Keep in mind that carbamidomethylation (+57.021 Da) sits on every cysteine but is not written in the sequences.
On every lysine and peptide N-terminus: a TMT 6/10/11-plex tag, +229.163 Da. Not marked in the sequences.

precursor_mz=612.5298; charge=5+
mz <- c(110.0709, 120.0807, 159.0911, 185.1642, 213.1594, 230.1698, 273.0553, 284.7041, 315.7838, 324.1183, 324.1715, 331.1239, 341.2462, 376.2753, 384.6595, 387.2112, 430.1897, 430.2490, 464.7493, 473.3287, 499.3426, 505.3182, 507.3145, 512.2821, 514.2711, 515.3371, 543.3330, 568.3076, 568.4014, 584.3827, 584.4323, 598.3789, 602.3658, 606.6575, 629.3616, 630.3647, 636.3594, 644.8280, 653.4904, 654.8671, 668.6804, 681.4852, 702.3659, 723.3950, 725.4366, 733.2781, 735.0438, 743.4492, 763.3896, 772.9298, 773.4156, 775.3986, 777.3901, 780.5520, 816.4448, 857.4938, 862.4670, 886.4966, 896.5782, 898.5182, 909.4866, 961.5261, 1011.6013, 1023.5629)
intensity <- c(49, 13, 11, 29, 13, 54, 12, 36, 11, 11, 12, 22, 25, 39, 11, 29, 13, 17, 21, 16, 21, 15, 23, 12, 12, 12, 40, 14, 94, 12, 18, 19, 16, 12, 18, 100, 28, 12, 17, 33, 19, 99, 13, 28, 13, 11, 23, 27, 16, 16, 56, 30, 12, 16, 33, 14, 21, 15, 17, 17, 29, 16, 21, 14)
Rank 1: EALSINPTDAWSVHTIAHIHEMK
Confidence: high, 99%
Alternatives: none in contention
Mods: only the fixed ones; Molecular formula: C131[13C]8H218N34[15N]2O39S; Calculated monoisotopic mass: 3057.6112 Da; Intensity explained: 49%; Bonds covered: 18 of 22; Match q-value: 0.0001; From protein: Tetratricopeptide repeat protein 38 (TTC38, A0ABI8A2Z4); Order not fixed by the main ion series: E1-A2, D9-A10, T15-A17
Fragment assignments: 110.07 (Imm-H); 159.09 (Imm-W); 230.17 (intact tag); 376.28 (y1+); 387.21 (y4++); 430.25 (b2+); 507.31 (y2+); 512.28 (y6++); 515.34 (a3+); 543.33 (b3+); 602.37 (a4+); 606.66 (y13+++); 630.36 (b4+); 636.36 (y3+); 654.87 (y9++); 668.68 (y15+++); 702.37 (y16+++); 723.40 (y10++); 725.44 (b5-H2O+); 743.45 (b5+); 772.93 (y11++); 773.42 (y4+); 816.44 (y12++); 857.49 (b6+); 886.50 (y5+); 909.49 (y13++); 1023.56 (y6+)

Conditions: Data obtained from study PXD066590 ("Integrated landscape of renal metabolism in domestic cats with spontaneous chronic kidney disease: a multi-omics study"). The sample was prepared from Felis catus. Recorded for this sample: material: kidney medulla. Enzymatic digestion was performed using trypsin. The peptides were measured on Orbitrap Fusion Lumos.